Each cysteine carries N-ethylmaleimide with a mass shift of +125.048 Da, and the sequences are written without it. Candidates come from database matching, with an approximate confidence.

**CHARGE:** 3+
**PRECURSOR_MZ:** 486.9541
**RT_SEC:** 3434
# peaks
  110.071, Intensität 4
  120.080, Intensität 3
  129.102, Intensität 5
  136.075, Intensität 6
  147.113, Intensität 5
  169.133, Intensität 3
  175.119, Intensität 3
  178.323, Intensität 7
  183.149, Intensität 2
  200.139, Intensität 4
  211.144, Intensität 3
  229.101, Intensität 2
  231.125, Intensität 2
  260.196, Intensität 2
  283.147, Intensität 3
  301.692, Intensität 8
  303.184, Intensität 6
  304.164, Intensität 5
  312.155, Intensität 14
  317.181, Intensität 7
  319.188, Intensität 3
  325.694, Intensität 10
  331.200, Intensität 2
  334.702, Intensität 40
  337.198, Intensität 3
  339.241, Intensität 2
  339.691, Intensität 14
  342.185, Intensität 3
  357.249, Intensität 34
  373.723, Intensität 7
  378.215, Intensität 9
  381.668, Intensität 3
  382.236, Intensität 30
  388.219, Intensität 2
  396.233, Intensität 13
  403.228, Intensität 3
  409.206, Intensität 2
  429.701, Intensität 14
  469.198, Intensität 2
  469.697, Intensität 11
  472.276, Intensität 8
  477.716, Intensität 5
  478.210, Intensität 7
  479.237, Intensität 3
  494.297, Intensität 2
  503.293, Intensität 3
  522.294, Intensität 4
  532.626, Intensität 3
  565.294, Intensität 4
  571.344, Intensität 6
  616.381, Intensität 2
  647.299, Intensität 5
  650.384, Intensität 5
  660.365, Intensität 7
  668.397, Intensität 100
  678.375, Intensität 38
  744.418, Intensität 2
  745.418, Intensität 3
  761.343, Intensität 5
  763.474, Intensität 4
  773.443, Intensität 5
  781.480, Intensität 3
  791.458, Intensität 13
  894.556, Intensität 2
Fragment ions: y6 at 668.397, y6^2 at 334.702, b6 at 678.375, y3 at 357.249, y7-H2O^2 at 382.236, b6^2 at 339.691, int. PVD at 312.155, b7 at 791.458, b7^2 at 396.233, y6-H2O^2 at 325.694, y4 at 472.276, b6-H2O at 660.365, y5 at 571.344, y1 at 147.113, b7-H2O at 773.443, y1-H2O at 129.102, y6-H2O at 650.384, b5 at 565.294, imm H at 110.071, b2 at 200.139, y7-H2O at 763.474, int. PVDPL at 522.294, b3 at 337.198, int. IP at 211.144, y7 at 781.480, b5^2 at 283.147, int. PML at 342.185, b3-H2O at 319.188, int. IP-CO at 183.149, int. PVDP at 409.206, y3-H2O at 339.241, y2 at 260.196, int. PM at 229.101, b9^2 at 494.297
Candidate sequences:
- AKHPMLIPVDPLK (high, 99%)
Mods: none | Molecular formula: C68H115N17O16S | Calculated mass: 1457.8428 Da | Matched intensity: 73% | Bonds covered: 10 of 12

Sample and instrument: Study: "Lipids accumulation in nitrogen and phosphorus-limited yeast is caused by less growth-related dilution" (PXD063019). Species in the dataset: Yarrowia lipolytica and Rhodotorula toruloides. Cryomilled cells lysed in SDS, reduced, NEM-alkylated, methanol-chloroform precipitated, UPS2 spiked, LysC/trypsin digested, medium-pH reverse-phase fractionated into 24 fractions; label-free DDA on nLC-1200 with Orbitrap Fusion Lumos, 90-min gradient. Recorded for this sample: strain: IFO0880; material: cells; method: label-free data-dependent acquisition, Orbitrap Fusion Lumos. Peptides were produced with trypsin as the protease. The fragments were produced by HCD.